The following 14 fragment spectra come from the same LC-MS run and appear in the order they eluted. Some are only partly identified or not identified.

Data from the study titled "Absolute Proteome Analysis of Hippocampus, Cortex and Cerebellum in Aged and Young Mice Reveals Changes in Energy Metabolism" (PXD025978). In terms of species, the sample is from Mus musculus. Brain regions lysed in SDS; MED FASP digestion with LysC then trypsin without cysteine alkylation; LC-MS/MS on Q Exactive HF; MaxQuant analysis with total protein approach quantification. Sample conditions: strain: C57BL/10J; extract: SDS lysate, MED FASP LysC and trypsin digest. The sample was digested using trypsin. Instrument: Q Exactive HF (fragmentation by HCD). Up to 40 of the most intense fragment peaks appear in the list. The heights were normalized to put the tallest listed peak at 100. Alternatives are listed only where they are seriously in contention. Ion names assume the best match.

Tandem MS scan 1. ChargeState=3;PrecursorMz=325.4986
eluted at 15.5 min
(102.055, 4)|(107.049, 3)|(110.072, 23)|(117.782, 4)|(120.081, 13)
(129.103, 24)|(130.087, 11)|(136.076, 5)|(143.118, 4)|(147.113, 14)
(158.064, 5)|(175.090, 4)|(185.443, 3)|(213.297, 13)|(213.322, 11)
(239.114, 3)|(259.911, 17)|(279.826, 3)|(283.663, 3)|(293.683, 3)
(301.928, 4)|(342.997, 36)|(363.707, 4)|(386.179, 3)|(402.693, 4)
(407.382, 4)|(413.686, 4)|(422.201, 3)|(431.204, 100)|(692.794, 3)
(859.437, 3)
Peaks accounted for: no ion series assigned
Peptide: no reliable match

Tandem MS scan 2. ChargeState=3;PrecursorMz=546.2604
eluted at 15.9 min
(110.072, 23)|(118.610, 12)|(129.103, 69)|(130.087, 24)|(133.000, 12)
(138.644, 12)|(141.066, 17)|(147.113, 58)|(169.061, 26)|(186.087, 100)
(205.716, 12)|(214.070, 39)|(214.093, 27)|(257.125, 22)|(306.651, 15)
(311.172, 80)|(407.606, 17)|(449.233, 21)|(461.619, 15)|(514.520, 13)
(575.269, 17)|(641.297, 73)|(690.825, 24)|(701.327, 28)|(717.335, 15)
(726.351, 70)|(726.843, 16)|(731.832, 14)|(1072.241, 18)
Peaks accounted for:
mz,ion
147.113,y1 +K
449.233,y4 +SSQ
701.327,y6 +HD
641.297,y11++
690.825,y12++ +V
726.351,y13++ +A
186.087,b2 +AN
257.125,b3 +A
129.103,y1-H2O
130.087,y1-NH3
575.269,y10-NH3++
717.335,y13-H2O++
169.061,b2-NH3
110.072,immonium H
Peptide: ANAVDQSHLHDSSQK [probable]
Mods: none | Calculated monoisotopic mass: 1635.7601 Da | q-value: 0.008 | Protein: Phosphoinositide 3-kinase regulatory subunit 4 (Pik3r4, Q8VD65) | Position in protein: 802-816 | Organism: Mus musculus

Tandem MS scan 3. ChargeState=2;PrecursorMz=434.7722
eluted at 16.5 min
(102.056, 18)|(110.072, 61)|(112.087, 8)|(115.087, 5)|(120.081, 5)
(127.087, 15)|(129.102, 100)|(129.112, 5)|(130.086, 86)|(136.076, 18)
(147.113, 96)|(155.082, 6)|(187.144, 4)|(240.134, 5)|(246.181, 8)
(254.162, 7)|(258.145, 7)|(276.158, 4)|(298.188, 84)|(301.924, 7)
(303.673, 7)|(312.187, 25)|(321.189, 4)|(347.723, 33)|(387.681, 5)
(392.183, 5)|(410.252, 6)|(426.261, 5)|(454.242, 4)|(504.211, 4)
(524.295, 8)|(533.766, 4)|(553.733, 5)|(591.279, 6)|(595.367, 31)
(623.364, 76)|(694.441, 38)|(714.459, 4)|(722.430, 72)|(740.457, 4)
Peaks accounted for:
mz,ion
147.113,y1 +K
246.181,y2 +V
714.459,y6
155.082,b2 +GP
410.252,b4 +VR
524.295,b5 +N
623.364,b6 +V
312.187,b6++
722.430,b7 +V
129.102,y1-H2O
130.086,y1-NH3
303.673,b6-NH3++
127.087,a2
595.367,a6
694.441,a7
426.261,precursor-NH3++
112.087,immonium R-NH3
129.112,immonium R
Peptide: GPVRNVVK [likely]

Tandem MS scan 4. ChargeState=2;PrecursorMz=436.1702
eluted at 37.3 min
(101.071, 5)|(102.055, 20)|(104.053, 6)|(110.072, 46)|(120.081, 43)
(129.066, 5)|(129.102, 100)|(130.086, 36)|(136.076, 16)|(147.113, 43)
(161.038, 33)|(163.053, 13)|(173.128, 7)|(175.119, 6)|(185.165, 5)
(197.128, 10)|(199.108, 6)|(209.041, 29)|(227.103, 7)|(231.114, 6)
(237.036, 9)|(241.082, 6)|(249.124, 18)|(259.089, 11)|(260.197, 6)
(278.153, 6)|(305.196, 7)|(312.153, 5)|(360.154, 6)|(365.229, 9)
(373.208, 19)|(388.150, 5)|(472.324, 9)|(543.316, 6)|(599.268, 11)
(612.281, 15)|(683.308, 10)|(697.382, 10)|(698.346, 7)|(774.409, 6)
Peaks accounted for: no ion series assigned
Peptide: unassigned

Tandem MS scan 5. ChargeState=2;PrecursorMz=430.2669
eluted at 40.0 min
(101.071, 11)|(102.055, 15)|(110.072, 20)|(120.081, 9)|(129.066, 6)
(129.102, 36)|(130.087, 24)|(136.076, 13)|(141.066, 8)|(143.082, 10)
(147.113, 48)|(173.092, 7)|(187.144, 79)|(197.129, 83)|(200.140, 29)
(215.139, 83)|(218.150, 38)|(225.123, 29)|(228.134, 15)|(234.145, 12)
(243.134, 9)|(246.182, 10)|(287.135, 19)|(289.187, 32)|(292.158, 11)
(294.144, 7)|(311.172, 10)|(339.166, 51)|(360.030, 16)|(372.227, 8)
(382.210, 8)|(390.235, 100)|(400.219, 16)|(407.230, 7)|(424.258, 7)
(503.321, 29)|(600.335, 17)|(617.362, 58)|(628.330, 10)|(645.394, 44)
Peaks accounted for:
mz,ion
147.113,y1 +K
246.182,y2 +V
645.394,y6
215.139,b2 +TL
129.102,y1-H2O
130.087,y1-NH3
197.129,b2-H2O
187.144,a2
287.135,int SQA
400.219,int LSQA
101.071,immonium Q
Peptide: TLSQAIVK [unlikely]
Likely co-fragmented peptide: ELNITAAK (2+), giving y2 218.150, b2 243.134, y3 289.187, y4 390.235, y5 503.321, y6 617.362

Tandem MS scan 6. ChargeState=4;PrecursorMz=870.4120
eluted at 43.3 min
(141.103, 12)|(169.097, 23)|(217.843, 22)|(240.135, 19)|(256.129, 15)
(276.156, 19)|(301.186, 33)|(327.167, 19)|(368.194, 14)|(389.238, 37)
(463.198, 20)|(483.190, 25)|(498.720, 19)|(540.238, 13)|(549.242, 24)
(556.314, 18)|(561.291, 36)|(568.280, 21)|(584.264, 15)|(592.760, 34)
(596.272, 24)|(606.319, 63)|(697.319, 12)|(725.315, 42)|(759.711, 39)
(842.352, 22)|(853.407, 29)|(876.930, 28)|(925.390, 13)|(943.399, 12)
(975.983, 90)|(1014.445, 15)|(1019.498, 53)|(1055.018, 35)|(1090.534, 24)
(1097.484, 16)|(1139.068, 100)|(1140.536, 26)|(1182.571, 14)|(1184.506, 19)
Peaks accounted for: no ion series assigned
Peptide: none found

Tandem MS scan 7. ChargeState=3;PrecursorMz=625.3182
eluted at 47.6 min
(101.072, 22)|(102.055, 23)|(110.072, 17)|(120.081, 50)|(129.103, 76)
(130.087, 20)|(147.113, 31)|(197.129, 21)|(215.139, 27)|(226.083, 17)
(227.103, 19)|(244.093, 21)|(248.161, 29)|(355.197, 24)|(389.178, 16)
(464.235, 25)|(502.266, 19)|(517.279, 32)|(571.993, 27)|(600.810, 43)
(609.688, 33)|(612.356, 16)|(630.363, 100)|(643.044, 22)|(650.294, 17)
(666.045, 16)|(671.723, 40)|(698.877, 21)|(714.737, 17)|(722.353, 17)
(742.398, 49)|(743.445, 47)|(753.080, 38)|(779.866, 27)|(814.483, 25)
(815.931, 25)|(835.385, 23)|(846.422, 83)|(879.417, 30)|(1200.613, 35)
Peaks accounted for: no ion series assigned
Peptide: unassigned
Several fragments fit a peptide of similar m/z: KPYQLIAQDNEPEKPVADSETK (4+), giving y1 147.113, y2 248.161, y4 464.235, b4 517.279, b5 630.363, b6 743.445, b7 814.483, y8 846.422, y11 1200.613

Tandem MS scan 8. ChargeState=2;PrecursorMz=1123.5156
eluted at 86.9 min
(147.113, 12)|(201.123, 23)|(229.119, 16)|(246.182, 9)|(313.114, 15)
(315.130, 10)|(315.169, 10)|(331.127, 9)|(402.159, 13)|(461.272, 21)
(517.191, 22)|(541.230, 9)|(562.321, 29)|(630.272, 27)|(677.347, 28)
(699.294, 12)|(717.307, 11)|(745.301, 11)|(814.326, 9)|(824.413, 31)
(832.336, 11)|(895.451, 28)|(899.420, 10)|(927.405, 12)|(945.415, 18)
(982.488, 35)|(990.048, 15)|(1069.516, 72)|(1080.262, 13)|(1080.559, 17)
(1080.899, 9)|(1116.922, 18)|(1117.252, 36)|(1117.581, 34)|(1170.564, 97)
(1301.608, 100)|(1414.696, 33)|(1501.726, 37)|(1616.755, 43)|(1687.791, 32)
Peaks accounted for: no ion series assigned
Peptide: no reliable match

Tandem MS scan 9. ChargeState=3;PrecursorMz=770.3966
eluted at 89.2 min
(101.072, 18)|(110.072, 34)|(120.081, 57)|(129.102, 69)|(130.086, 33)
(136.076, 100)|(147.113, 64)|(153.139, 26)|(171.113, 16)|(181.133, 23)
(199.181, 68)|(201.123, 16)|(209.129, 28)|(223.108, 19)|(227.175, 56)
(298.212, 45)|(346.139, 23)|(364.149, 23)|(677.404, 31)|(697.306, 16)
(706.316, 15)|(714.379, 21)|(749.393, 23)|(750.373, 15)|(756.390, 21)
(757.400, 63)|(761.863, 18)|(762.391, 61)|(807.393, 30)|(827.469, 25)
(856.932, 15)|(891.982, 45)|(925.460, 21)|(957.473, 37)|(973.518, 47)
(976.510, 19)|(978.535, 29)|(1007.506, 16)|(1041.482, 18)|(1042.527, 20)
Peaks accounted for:
mz,ion
147.113,y1 +K
714.379,y13++
827.469,y15++ +IL
891.982,y16++ +E
973.518,y17++ +Y
364.149,b3 +(ac)-ASY
129.102,y1-H2O
130.086,y1-NH3
346.139,b3-H2O
136.076,immonium Y
Peptide: (ac)-ASYYEILDVPRSASPDDIKK [probable]
Mods: acetylation on the N-terminus | Calculated monoisotopic mass: 2308.1587 Da | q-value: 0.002 | Protein: DnaJ homolog subfamily B member 2 (Dnajb2, Q9QYI5) | Position in protein: 2-21 | Organism: Mus musculus

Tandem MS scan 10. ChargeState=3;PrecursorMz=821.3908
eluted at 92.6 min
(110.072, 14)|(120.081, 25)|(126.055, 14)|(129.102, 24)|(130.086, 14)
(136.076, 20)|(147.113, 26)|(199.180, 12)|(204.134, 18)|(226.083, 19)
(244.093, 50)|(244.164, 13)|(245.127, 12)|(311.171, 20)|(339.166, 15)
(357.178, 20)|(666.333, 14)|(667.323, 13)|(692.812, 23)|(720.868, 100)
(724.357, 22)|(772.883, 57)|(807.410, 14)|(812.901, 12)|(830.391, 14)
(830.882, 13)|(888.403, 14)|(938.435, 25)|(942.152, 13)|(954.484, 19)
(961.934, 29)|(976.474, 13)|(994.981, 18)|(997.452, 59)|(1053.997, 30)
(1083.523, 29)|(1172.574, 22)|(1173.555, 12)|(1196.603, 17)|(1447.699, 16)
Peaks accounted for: no ion series assigned
Peptide: unknown

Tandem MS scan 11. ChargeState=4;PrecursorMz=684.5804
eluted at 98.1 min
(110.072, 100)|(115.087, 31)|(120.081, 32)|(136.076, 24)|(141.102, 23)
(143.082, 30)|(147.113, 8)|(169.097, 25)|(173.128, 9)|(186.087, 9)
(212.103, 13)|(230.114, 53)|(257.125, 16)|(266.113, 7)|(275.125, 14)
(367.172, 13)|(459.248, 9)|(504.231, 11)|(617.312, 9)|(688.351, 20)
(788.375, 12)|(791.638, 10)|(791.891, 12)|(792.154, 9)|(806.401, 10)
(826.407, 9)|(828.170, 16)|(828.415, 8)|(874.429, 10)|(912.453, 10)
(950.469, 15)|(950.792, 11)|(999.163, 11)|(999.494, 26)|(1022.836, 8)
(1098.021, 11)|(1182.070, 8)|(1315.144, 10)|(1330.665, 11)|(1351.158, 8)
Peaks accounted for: no ion series assigned
Peptide: not identified

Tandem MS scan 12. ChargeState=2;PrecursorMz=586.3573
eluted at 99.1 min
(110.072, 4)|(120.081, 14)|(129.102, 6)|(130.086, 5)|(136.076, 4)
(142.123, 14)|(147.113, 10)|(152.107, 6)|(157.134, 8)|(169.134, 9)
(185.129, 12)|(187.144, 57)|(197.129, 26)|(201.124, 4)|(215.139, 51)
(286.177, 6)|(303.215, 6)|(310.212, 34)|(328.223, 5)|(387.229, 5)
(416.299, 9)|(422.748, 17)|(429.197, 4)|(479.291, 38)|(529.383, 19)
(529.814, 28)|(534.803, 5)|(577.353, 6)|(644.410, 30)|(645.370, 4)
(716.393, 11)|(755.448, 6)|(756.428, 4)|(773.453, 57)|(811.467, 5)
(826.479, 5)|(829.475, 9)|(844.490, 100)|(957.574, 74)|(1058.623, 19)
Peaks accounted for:
mz,ion
147.113,y1 +K
303.215,y2 +R
416.299,y3 +L
844.490,y7
422.748,y7++
957.574,y8 +L
479.291,y8++
1058.623,y9 +T
529.814,y9++
215.139,b2 +LT
328.223,b3 +L
129.102,y1-H2O
130.086,y1-NH3
826.479,y7-H2O
197.129,b2-H2O
310.212,b3-H2O
187.144,a2
577.353,precursor-H2O++
157.134,int LA-CO
185.129,int LA
429.197,int DLAE
Peptide: LTLDLAELRK [probable]
Mods: none | Calculated monoisotopic mass: 1170.6972 Da | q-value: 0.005 | Protein: Centlein (Cntln, A2AM05) | Position in protein: 1031-1040 | Organism: Mus musculus

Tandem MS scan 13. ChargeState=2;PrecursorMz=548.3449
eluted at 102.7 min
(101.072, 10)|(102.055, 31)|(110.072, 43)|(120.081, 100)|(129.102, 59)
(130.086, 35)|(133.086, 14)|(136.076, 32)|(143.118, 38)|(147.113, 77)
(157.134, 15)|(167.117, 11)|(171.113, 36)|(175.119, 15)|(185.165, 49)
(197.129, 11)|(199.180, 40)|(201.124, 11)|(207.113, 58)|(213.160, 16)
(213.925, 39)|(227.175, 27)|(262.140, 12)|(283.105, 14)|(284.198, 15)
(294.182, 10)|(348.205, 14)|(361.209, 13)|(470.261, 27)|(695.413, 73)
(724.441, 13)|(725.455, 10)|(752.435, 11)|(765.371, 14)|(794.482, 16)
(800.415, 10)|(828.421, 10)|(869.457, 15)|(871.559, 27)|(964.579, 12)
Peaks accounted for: no ion series assigned
Peptide: not identified

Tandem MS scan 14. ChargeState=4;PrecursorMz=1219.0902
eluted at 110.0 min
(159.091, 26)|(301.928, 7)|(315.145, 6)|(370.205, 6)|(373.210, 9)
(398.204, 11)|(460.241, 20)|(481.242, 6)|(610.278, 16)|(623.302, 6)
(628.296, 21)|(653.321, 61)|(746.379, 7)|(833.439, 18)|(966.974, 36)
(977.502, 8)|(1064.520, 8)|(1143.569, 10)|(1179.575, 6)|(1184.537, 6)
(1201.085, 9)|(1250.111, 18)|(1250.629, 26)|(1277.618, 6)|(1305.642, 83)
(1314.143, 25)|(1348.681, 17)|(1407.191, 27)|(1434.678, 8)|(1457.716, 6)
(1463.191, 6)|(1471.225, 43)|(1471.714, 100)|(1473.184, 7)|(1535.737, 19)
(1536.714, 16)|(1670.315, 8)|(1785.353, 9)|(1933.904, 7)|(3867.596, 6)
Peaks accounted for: no ion series assigned
Peptide: no reliable match